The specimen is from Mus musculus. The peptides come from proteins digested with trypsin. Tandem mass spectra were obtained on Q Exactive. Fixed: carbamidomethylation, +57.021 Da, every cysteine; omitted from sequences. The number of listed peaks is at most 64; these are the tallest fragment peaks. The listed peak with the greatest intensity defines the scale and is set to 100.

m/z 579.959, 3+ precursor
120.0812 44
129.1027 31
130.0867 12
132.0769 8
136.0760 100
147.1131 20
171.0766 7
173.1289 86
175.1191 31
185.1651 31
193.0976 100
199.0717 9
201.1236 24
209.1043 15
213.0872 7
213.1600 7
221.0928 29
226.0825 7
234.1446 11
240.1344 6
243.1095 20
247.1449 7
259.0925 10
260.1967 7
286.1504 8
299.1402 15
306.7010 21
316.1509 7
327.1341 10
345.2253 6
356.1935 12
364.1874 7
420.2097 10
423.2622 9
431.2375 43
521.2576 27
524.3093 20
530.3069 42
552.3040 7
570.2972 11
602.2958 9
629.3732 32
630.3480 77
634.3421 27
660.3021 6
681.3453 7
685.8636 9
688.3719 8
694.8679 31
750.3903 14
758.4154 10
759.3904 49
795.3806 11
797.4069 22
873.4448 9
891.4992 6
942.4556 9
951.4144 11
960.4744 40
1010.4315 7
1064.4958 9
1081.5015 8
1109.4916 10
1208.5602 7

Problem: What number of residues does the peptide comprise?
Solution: 15 residues in total.

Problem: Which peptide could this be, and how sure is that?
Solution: GYEEPDRYVVVGAQR (secure)

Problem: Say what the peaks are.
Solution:
136.0760	immonium Y
175.1191	y1
193.0976	a2
213.0872	int(PD)
221.0928	b2
259.0925	int(EE)
286.1504	y2-NH3
356.1935	int(VGAQ)
431.2375	y4
524.3093	y9^2
530.3069	y5
629.3732	y6
630.3480	y11^2
685.8636	y12-H2O^2
694.8679	y12^2
750.3903	y13-H2O^2
759.3904	y13^2
891.4992	y8
1010.4315	b8
1081.5015	a9
1109.4916	b9
1208.5602	b10

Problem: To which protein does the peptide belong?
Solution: Transferrin receptor protein 1 (Tfrc, Q62351), residues 397 to 411.

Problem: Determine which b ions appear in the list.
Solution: b2, b8, b9 and b10.